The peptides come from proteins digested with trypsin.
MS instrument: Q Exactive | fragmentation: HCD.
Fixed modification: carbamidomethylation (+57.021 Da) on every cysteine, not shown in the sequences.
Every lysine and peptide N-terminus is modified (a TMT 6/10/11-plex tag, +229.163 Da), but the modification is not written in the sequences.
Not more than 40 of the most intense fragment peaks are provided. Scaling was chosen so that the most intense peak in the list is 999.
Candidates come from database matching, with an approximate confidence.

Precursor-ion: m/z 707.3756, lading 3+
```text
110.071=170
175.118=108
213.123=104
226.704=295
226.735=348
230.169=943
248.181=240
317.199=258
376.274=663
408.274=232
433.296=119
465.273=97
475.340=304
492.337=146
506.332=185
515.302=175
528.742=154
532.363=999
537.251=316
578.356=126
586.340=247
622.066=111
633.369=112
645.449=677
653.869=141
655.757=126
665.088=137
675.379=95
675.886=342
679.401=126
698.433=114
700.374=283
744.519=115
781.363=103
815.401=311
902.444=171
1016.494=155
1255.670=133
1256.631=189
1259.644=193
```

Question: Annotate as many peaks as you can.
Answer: {"y(3)": 532.363, "tag ion": 230.169, "y(4)": 645.449, "y(1)": 376.274, "b(6)": 815.401, "y(2)": 475.340, "b(5)": 700.374, "b(1)": 317.199, "b(4)": 586.340, "b(3)": 515.302, "b(7)": 902.444, "b(8)": 1016.494, "y(5)": 744.519}

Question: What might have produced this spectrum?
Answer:
#1 SPTANDSNGSESVIGVK (confident, 99%)

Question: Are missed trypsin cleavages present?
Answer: Zero missed sites.